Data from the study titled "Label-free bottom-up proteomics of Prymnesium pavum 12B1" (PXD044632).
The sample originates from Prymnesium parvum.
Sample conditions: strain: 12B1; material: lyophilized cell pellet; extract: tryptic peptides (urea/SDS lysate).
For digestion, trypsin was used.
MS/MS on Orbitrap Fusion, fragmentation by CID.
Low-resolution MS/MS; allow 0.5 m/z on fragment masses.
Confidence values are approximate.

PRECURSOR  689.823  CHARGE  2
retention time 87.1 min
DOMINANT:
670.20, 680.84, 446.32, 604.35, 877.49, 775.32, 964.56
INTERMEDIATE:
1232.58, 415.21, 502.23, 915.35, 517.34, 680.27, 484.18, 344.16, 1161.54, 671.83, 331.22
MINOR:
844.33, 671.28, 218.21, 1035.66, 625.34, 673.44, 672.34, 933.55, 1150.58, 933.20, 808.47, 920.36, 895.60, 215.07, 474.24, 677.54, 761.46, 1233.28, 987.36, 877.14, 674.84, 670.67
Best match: [+42.0106]-SVDASWSSADLAK
ID confidence: 99%
Next best: -
PTMs: acetylation on the N-terminus
Protein match: CCHC-type domain-containing protein (AB1Y20_015513, A0AB34JXZ9)
Neutral mass: 1377.631 Da
Order taken from the database: W6-S7
Fragment annotation: y2 (218.21); y3 (331.22); b3 (344.16); b4 (415.21); y4 (446.32); a5 (474.24); b5-H2O (484.18); b5 (502.23); y5 (517.34); y6 (604.35); y12++ (625.34); y7-H2O (673.44); parent-H2O++ (680.84); b7 (775.32); b8-H2O (844.33); y8 (877.49); b9-H2O (915.35); b9 (933.55); y9 (964.56); y10 (1035.66); y11 (1150.58); b11 (1161.54); b12 (1232.58)